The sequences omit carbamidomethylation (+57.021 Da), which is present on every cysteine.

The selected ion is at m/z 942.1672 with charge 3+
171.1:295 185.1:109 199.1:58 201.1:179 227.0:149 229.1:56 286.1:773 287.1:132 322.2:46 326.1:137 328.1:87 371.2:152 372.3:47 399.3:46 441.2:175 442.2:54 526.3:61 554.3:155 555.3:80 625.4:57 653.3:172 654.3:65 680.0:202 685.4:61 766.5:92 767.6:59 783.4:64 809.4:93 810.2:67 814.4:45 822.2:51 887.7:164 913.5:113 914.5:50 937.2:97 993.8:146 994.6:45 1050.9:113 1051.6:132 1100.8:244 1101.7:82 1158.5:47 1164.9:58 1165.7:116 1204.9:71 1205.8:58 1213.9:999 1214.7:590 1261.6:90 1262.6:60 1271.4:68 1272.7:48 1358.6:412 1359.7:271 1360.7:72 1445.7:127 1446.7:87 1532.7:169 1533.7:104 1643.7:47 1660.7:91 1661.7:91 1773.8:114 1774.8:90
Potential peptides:
#1 GLDIPEVDLVIQSSPPK(+8)DVESYIHR(+10) (secure, 99%)
PTMs: a heavy SILAC label on K17 and a heavy SILAC label on R25
Elemental formula: C113[13C]12H200N26[15N]6O41
Monoisotopic mass: 2823.4773 Da
Error: +0.9 ppm
Intensity explained: 63%
Protein match: Nucleolar RNA helicase 2 (DDX21, Q9NR30)
Protein's organism: Homo sapiens
Order not shown by the fragments: G1-L2, P5-E6, P16-D18, S21-I23
Interpreted peaks:
171.1 295 b2
185.1 109 y1
199.1 58 ?
201.1 179 ?
227.0 149 ?
229.1 56 ?
286.1 773 b3
287.1 132 ?
322.2 46 y2
326.1 137 ?
328.1 87 ?
371.2 152 a4
372.3 47 ?
399.3 46 b4
441.2 175 ?
442.2 54 ?
526.3 61 b10 2+
554.3 155 y14 3+
555.3 80 ?
625.4 57 b6
653.3 172 ?
654.3 65 ?
680.0 202 y11 2+
685.4 61 y5
766.5 92 ?
767.6 59 ?
783.4 64 ?
809.4 93 y21 3+
810.2 67 ?
814.4 45 y6
822.2 51 ?
887.7 164 y15 2+
913.5 113 y7
914.5 50 y7 13C
937.2 97 y16 2+
993.8 146 y17 2+
994.6 45 ?
1050.9 113 y18 2+
1051.6 132 ?
1100.8 244 y19 2+
1101.7 82 ?
1158.5 47 ?
1164.9 58 ?
1165.7 116 ?
1204.9 71 ?
1205.8 58 ?
1213.9 999 y21 2+
1214.7 590 ?
1261.6 90 y10
1262.6 60 y10 13C
1271.4 68 ?
1272.7 48 ?
1358.6 412 y11
1359.7 271 y11 13C
1360.7 72 ?
1445.7 127 y12
1446.7 87 y12 13C
1532.7 169 y13
1533.7 104 y13 13C
1643.7 47 ?
1660.7 91 y14 or b16
1661.7 91 ?
1773.8 114 y15
1774.8 90 y15 13C

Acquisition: Sample species: Homo sapiens. Instrument = Orbitrap Fusion. Fragment tolerance: 0.5 m/z.